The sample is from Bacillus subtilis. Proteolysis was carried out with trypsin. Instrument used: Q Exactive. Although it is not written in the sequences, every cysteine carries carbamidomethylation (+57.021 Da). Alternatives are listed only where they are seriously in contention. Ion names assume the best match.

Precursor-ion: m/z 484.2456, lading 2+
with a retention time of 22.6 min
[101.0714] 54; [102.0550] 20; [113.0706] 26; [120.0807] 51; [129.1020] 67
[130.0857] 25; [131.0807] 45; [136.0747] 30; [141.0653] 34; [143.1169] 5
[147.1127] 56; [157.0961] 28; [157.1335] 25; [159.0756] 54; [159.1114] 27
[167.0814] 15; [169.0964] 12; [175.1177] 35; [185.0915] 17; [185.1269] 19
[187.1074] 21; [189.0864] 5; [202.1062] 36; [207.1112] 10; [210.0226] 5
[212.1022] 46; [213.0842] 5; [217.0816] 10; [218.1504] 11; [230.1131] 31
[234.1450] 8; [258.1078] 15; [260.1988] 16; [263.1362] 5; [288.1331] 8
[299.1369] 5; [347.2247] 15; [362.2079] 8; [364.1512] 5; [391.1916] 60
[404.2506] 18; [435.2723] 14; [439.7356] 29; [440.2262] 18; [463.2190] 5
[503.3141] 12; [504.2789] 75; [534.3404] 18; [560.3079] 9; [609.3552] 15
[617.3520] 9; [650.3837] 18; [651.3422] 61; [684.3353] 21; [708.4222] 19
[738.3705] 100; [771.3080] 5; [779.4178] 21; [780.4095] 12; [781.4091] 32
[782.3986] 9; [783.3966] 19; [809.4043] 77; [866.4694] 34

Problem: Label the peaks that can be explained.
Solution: 175.1177 is y1 +R | 391.1916 is y3 +SE | 504.2789 is y4 +L | 651.3422 is y5 +F | 738.3705 is y6 +S | 809.4043 is y7 +A | 159.0756 is b2 +GT | 230.1131 is b3 +A | 141.0653 is b2-H2O | 212.1022 is b3-H2O | 299.1369 is b4-H2O | 131.0807 is a2 | 189.0864 is int(SE-CO) | 217.0816 is int(SE) | 102.0550 is immonium E | 120.0807 is immonium F

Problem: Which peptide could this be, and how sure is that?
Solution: GTASFLSER
Posterior probability: 99%
Further peaks fit a co-eluting peptide: VSEFVSVAK, 2+, precursor 483.27. Ions: 147.1127 is y1 | 187.1074 is b2 | 218.1504 is y2 | 404.2506 is y4 | 463.2190 is b4 | 503.3141 is y5 | 650.3837 is y6